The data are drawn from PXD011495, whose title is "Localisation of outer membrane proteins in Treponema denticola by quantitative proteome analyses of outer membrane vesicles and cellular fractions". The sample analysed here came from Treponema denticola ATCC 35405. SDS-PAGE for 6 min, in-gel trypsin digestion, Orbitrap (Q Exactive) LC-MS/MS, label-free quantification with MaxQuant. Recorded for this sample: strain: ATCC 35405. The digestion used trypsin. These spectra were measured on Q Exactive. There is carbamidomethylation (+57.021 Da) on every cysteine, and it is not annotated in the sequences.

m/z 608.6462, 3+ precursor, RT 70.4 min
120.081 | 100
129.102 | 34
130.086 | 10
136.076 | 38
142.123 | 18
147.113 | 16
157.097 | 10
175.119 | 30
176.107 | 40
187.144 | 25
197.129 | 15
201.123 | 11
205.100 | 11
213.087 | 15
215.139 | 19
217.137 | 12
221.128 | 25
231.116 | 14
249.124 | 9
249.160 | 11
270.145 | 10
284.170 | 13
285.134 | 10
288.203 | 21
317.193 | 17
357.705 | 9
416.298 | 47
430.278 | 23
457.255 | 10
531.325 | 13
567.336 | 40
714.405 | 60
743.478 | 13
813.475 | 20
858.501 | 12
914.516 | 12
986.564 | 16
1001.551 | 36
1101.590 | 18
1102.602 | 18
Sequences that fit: {"FTETMIDGADLVDIRK": "99%"}
Modifications: none
Molecular formula: C79H130N20O27S
Error: +1.8 ppm
Bond coverage: 8 of 15
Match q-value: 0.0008
Protein: Nicotinate-nucleotide--dimethylbenzimidazole phosphoribosyltransferase (cobT, Q73PB9)
Protein positions: 341-356
Protein's organism: Treponema denticola
Measured neutral mass: 1822.917 Da
Matched peaks: 120.081 = Imm-F, 129.102 = y1-H2O, 130.086 = y1-NH3, 147.113 = y1, 221.128 = a2, 249.124 = b2, 416.298 = y3, 531.325 = y4, 743.478 = y6, 858.501 = y7, 986.564 = y9, 1101.590 = y10, 1102.602 = y10 13C